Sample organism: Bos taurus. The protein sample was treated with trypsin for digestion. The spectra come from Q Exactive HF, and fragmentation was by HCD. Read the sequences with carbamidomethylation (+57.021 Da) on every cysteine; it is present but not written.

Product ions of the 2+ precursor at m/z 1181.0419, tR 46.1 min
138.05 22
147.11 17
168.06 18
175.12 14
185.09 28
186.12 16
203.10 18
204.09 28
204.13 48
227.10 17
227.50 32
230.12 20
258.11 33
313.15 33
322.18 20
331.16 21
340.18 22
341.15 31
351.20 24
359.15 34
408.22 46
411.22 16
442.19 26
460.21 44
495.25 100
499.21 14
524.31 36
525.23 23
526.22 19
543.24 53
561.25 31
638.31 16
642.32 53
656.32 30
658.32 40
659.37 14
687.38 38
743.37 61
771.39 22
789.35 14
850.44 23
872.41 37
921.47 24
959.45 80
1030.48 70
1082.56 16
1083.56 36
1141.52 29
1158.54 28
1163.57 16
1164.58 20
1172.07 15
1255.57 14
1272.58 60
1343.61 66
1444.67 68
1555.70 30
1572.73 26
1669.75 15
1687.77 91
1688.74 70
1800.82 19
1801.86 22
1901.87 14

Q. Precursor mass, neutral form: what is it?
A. Subtract 1.00728 from the m/z and multiply the result by 2: 2360.069 Da.

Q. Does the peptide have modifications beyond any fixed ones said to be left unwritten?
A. Modifications to report: none.

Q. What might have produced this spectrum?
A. TTQETIDQTANQASETFSGFGK
Certainty: 99%

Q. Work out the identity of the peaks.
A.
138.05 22 unassigned
147.11 17 y1
168.06 18 unassigned
175.12 14 unassigned
185.09 28 b2-H2O
186.12 16 y2-H2O
203.10 18 b2
204.09 28 unassigned
204.13 48 y2
227.10 17 unassigned
227.50 32 unassigned
230.12 20 unassigned
258.11 33 int(QE)
313.15 33 b3-H2O
322.18 20 unassigned
331.16 21 b3
340.18 22 unassigned
341.15 31 int(TQE-H2O)
351.20 24 y3
359.15 34 int(TQE)
408.22 46 y4
411.22 16 unassigned
442.19 26 b4-H2O
460.21 44 b4
495.25 100 y5
499.21 14 unassigned
524.31 36 unassigned
525.23 23 unassigned
526.22 19 unassigned
543.24 53 b5-H2O
561.25 31 b5
638.31 16 unassigned
642.32 53 y6
656.32 30 b6-H2O
658.32 40 unassigned
659.37 14 unassigned
687.38 38 unassigned
743.37 61 y7
771.39 22 unassigned
789.35 14 b7
850.44 23 unassigned
872.41 37 y8
921.47 24 unassigned
959.45 80 y9
1030.48 70 y10
1082.56 16 unassigned
1083.56 36 unassigned
1141.52 29 y11-NH3
1158.54 28 y11
1163.57 16 unassigned
1164.58 20 unassigned
1172.07 15 unassigned
1255.57 14 y12-NH3
1272.58 60 y12
1343.61 66 y13
1444.67 68 y14
1555.70 30 y15-NH3
1572.73 26 y15
1669.75 15 y16-H2O
1687.77 91 y16
1688.74 70 unassigned
1800.82 19 y17
1801.86 22 unassigned
1901.87 14 y18

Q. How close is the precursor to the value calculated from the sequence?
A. The calculated m/z equals 1181.0457; accordingly, the error equals -3.2 ppm.